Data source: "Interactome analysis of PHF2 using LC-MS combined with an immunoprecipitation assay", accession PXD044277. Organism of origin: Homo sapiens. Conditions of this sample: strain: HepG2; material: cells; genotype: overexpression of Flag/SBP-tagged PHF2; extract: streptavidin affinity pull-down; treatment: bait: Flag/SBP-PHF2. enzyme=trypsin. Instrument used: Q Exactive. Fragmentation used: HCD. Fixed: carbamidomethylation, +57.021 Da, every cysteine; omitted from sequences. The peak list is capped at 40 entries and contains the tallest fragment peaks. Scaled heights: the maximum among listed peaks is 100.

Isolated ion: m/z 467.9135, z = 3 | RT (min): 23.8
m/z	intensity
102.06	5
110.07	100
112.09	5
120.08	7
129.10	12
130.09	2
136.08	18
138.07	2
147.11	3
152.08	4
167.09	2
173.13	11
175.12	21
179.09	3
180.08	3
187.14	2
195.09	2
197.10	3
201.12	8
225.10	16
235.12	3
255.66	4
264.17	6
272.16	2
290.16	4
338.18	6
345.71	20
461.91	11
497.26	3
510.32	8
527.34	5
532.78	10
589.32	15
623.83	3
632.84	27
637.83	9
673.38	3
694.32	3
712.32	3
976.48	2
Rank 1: HSLASSEYPVRR (confident)
Precursor mass error: +1.9 ppm | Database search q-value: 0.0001 | Taxon: Homo sapiens | Measured neutral mass: 1400.719 Da
Assigned peaks: y1 = 175.12 | y4 = 527.34 | y4^2 = 264.17 | y5^2 = 345.71 | y8^2 = 497.26 | y9^2 = 532.78 | y10^2 = 589.32 | y11^2 = 632.84 | b2 = 225.10 | b3 = 338.18 | b7 = 712.32 | y4-NH3 = 510.32 | y4-NH3^2 = 255.66 | y5-NH3 = 673.38 | y8-NH3 = 976.48 | y11-H2O^2 = 623.83 | b7-H2O = 694.32 | a2 = 197.10 | p-H2O^3 = 461.91 | internal-SL-CO = 173.13 | internal-SL = 201.12 | internal-SLA = 272.16 | E immonium = 102.06 | H immonium = 110.07 | R-NH3 immonium = 112.09 | Y immonium = 136.08